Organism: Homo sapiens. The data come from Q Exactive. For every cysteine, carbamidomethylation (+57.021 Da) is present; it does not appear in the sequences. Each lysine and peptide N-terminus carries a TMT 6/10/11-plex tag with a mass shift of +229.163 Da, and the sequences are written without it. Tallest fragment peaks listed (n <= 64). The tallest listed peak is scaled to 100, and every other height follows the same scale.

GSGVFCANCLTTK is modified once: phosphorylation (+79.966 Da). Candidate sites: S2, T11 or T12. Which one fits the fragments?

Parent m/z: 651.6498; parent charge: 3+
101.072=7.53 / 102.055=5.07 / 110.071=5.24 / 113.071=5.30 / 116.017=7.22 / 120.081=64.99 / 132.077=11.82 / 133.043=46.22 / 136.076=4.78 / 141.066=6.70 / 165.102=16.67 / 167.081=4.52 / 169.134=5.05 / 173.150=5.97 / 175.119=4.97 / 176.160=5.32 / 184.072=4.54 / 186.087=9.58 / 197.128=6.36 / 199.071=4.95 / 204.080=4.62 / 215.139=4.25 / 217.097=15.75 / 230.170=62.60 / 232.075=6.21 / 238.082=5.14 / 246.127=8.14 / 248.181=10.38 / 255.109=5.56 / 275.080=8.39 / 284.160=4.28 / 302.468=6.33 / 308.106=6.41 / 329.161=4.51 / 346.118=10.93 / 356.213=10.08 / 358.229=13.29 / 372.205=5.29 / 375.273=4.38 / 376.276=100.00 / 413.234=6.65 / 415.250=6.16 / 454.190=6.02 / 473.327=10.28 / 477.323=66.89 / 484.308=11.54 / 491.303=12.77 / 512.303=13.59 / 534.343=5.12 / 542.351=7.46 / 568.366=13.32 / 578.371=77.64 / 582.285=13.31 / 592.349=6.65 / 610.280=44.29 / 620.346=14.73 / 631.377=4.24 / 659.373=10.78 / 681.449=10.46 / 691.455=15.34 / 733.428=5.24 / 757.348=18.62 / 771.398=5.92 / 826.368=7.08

The site turns out to be S2: GS[Phospho]GVFCANCLTTK. The site that agrees with y3+ at 578.371, b4+ at 610.280 and b5+ at 757.348 is S2 and not T11. The observation of y2+ at 477.323, y3+ at 578.371 and b4+ at 610.280 is consistent with S2 and inconsistent with T12.

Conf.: 99%
Fragment ions:
* 376.28 = y1+
* 477.32 = y2+
* 578.37 = y3+
* 691.46 = y4+
* 454.19 = b2+
* 610.28 = b4+
* 757.35 = b5+
* 356.21 = b2-H3PO4+
* 413.23 = b3-H3PO4+
* 512.30 = b4-H3PO4+
* 659.37 = b5-H3PO4+
* 582.29 = a4+
* 186.09 = AN internal
* 197.13 = LT-H2O internal
* 204.08 = CA-CO internal
* 215.14 = LT internal
* 232.08 = CA internal
* 275.08 = NC internal
* 308.11 = FC internal
* 346.12 = CAN internal
* 120.08 = immonium F
* 133.04 = immonium C(cam)
* 230.17 = intact tag